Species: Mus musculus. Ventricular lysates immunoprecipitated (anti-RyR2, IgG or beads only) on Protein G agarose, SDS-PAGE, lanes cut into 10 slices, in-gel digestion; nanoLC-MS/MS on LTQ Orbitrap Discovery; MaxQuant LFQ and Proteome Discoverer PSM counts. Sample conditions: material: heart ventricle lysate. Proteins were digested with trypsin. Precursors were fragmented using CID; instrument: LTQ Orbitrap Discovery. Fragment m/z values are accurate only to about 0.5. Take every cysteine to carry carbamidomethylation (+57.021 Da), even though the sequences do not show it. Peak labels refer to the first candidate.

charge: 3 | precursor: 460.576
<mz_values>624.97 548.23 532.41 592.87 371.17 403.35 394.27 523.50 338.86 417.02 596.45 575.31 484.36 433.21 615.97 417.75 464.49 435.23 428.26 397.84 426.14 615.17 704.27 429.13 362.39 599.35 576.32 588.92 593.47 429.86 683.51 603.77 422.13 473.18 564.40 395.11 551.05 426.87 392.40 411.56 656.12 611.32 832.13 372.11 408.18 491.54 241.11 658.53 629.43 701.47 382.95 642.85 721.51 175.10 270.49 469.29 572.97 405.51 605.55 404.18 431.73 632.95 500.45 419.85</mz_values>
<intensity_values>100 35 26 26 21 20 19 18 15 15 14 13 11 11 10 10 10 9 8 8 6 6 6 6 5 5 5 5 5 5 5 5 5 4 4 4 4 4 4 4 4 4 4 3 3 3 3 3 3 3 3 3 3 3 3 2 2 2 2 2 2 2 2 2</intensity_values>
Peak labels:
y1+	175.10
y3+	435.23
y4+	548.23
y5++	338.86
y6++	403.35
y8++	532.41
y9++	596.45
y10++	624.97
b5+	575.31
b6+	704.27
y6-H2O++	394.27
y8-H2O++	523.50
y10-H2O++	615.97
b4-H2O+	428.26
b8-H2O++	464.49
b7++ or y10+++	417.02
b5+ 13C	576.32
Plausible peptides: {"MGKEEEKLM[Oxidation]IR": "near certain, 99%"}
Elemental formula: C57H102N16O19S2; Matched intensity: 58%; Cleavages seen: 8 of 10; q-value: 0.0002; From protein: Ryanodine receptor 2 (Ryr2, E9Q401); Organism: Mus musculus; Precursor neutral mass: 1378.706 Da; Residues the ladder does not order: M9-I10